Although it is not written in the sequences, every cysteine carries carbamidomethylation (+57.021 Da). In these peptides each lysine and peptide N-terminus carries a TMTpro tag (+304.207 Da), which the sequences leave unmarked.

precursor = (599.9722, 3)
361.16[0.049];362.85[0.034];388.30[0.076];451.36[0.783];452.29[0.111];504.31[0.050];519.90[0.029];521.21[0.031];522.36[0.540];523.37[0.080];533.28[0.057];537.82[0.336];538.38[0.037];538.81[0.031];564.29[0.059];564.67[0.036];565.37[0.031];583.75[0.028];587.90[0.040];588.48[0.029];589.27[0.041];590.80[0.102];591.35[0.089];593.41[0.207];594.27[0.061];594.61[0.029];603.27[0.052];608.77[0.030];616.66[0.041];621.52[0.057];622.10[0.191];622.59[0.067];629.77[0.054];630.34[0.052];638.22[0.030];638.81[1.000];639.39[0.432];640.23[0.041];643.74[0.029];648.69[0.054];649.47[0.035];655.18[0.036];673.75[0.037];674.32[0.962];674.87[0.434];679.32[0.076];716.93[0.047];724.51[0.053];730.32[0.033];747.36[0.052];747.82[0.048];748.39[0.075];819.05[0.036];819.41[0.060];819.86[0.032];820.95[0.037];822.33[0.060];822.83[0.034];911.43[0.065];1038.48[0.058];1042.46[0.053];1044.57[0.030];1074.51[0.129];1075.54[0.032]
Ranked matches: {"DN(deam)STMGYMAAK": "strong"}
Modifications: deamidation on N2
Theoretical neutral mass: 1796.8934 Da
Explained intensity: 57%
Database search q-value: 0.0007
Protein match: Heat shock protein HSP 90-alpha (HSP90AA1, P07900)
Position in protein: 621-631
Taxon: Homo sapiens
Precursor neutral mass: 1796.895 Da
Order not shown by the fragments: D1-G6
Marked peaks:
451.36	y1 +K
522.36	y2 +A
593.41	y3 +A
724.51	y4 +M
911.43	b6
1074.51	b7 +Y
537.82	b7 2+
638.81	b9 2+ +MA
674.32	b10 2+ +A
452.29	y1 13C
523.37	y2 13C
594.27	y3 13C

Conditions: The specimen is from Homo sapiens. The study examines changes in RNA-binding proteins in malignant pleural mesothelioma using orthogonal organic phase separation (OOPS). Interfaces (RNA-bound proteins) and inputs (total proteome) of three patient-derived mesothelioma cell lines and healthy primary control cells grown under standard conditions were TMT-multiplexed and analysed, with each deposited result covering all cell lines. Conditions of this sample: material: cultured cells; mixed conditions: mesothelioma patient-derived cell lines 7T, 8T, 13T and healthy primary control cells. The protease used was trypsin. Mass spectrometer Orbitrap Fusion Lumos, fragmentation CID. Fragment masses are of low resolution, good to about 0.5 m/z.